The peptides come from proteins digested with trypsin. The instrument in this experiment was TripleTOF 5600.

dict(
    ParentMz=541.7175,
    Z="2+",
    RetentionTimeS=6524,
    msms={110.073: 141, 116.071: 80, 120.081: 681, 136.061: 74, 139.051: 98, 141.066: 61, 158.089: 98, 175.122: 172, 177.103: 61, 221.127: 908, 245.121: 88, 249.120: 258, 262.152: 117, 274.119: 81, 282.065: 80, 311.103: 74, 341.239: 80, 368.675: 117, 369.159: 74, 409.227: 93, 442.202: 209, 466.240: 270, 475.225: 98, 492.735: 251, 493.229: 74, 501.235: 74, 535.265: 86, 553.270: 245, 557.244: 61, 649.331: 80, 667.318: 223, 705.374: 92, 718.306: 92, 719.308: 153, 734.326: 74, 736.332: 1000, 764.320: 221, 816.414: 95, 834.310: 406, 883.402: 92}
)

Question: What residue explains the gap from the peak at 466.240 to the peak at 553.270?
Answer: Measured gap 87.030 versus residue mass 87.032: a match to serine (S).

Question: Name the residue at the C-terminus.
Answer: Arginine, symbol R.

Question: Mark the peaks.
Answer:
120.081,F immonium
221.127,a2
245.121,y2-NH3
249.120,b2
262.152,y2
368.675,y7-H3PO4²⁺
409.227,y3
442.202,y8-H3PO4²⁺
466.240,y4
492.735,precursor-H3PO4²⁺
535.265,y5-H2O
553.270,y5
667.318,y6
736.332,y7-H3PO4
834.310,y7
883.402,y8-H3PO4

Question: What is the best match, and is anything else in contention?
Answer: TFS[+79.9663]NSGFSR
ID confidence: near certain, 99%

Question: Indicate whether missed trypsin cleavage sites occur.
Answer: It has none.

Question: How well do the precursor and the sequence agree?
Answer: The calculated m/z comes out at 541.7188, for an error of -2.3 ppm.

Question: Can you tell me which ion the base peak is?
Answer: m/z 736.332 represents y7-H3PO4, namely the last 7 residues (SNSGFSR), charge 1+ after loss of phosphoric acid.